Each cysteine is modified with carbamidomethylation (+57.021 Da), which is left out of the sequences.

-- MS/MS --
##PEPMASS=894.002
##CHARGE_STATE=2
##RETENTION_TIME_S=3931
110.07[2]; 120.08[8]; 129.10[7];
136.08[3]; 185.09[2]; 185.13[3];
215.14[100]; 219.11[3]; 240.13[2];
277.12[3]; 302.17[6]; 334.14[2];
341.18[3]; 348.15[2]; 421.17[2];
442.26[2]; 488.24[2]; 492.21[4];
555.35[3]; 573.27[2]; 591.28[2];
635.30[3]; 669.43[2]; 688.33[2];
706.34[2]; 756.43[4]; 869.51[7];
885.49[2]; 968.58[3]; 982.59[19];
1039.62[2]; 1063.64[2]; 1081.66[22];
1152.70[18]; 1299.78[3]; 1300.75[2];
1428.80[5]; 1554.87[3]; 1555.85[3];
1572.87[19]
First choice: IAEKLGGSLIVAFEGSPV (secure)
Share of listed intensity explained: 89%
Bonds covered: 12 of 17
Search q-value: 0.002
Protein match: Destrin (Dstn, Q9R0P5)
Organism: Mus musculus
Observed mass: 1785.989 Da
Order not fixed by the main ion series: I1-A2, E3-K4, G6-S8, P17-V18
Identified fragments:
ion	m/z
y2	215.14
y3	302.17
y5	488.24
y6	635.30
y7	706.34
b2	185.13
b4	442.26
b5	555.35
b8	756.43
b9	869.51
b10	982.59
b11	1081.66
b12	1152.70
b13	1299.78
b14	1428.80
b16	1572.87
y4-H2O	341.18
y7-H2O	688.33
b11-H2O	1063.64
b16-H2O	1554.87
b16-NH3	1555.85
p-NH3^2	885.49
internal SP	185.09
internal AF	219.11
internal FE	277.12
internal FEG	334.14
internal AFE	348.15
internal FEGS	421.17
F immonium	120.08

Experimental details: Derived from Mus musculus. No protease was used to prepare these peptides. Instrument used: Q Exactive.